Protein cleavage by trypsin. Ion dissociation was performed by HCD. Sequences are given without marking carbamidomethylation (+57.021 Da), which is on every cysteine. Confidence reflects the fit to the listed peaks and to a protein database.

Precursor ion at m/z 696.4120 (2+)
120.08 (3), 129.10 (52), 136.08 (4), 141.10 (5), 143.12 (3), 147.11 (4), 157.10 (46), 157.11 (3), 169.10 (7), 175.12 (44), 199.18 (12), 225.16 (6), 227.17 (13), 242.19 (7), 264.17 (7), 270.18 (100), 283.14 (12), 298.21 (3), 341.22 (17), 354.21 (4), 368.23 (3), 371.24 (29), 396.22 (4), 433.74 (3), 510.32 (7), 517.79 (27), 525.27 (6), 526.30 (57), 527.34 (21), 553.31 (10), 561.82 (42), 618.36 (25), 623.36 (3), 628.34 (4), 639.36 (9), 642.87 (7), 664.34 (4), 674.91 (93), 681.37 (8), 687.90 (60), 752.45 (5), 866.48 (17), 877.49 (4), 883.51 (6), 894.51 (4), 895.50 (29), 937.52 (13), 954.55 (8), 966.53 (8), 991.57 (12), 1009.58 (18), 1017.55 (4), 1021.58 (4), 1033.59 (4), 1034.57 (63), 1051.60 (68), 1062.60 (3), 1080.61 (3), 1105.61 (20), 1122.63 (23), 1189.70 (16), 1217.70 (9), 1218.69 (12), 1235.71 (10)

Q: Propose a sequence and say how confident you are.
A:
#1 [+43.0058]-IIAPANLERPVR 0.99

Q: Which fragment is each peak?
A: a1 at 129.10; int(AP-28) at 141.10; b1 at 157.10; y1-18 at 157.11; int(AP) at 169.10; y1 at 175.12; a2 at 242.19; b2 at 270.18; int(PAN) at 283.14; b3 at 341.22; y3-17 at 354.21; y3 at 371.24; int(PANL) at 396.22; y7-17^2+ at 433.74; y4-17 at 510.32; y9-17^2+ at 517.79; int(PANLE) at 525.27; y9^2+ at 526.30; y4 at 527.34; y10-17^2+ at 553.31; y10^2+ at 561.82; y11^2+ at 618.36; y5-17 at 639.36; int(PANLER) at 681.37; prec-17^2+ at 687.90; y7-17 at 866.48; y7 at 883.51; y8-17 at 937.52; y8 at 954.55; b9 at 1021.58; y9-18 at 1033.59; y9-17 at 1034.57; y9 at 1051.60; y10-17 at 1105.61; y10 at 1122.63; a11 at 1189.70; b11 at 1217.70; y11-17 at 1218.69; y11 at 1235.71